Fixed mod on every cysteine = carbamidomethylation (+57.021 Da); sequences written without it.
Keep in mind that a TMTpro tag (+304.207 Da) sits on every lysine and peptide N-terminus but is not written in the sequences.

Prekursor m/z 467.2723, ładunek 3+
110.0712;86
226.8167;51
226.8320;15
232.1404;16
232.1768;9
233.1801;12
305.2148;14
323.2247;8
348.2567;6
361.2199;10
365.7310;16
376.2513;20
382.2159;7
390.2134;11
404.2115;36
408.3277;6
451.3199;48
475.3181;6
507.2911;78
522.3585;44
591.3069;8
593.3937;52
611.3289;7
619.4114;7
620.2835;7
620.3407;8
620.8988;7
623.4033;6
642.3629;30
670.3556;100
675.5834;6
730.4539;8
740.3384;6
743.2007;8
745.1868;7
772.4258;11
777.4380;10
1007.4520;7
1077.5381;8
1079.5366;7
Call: AMYHAAK, very high, 99%
PTMs: only the fixed ones
Molecular formula: C51[13C]14H104N12[15N]4O15S
Theoretical neutral mass: 1398.7939 Da
Explained intensity: 66%
Backbone bonds with an ion: 6 of 6
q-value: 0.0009
Marked peaks:
  451.3199 y1+
  522.3585 y2+
  593.3937 y3+
  730.4539 y4+
  365.7310 y4++
  376.2513 b1+
  507.2911 b2+
  670.3556 b3+
  404.2115 b4++
  348.2567 a1+
  642.3629 a3+
  110.0712 Imm-H
  305.2148 intact tag

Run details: The proteins had been digested by trypsin. The spectra were recorded on Orbitrap Fusion Lumos.